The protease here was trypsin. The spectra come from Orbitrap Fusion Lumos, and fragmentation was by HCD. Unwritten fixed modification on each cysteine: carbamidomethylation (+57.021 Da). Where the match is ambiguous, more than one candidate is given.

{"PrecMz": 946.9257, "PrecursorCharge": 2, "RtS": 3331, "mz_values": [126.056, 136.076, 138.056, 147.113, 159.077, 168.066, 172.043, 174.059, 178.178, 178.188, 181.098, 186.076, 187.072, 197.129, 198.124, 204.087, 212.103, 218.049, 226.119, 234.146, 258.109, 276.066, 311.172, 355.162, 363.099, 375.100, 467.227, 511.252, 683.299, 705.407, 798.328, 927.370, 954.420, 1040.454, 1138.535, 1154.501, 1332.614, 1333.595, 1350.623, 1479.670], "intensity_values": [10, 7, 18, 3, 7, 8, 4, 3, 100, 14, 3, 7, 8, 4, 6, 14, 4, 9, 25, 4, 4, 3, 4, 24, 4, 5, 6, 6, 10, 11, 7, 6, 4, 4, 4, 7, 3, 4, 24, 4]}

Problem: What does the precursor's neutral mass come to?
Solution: 1891.837 Da, calculated as (m/z − 1.00728) × 2.

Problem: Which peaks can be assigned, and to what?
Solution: 147.11 [y1+], 234.15 [y2+], 511.25 [y4+], 683.30 [y6+], 798.33 [y7+], 927.37 [y8+], 1040.45 [y9+], 1154.50 [y10+], 1350.62 [y12+], 1479.67 [y13+], 1332.61 [y12-H2O+], 1333.60 [y12-NH3+], 311.17 [internal-PVN], 355.16 [internal-PQE], 136.08 [Imm-Y]

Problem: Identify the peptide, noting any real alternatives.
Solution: GMPQEPVNIEDGDNYSK, probability 99%

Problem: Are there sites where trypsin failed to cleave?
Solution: No, none.

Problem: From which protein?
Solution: Ankyrin-2 (Ank2, Q8C8R3, Mus musculus), residues 3863 to 3879.

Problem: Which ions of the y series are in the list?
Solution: y1, y2, y4, y6, y7, y8, y9, y10, y12 and y13.

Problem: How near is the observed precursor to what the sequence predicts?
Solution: A theoretical m/z of 946.9202 puts the error at +5.8 ppm.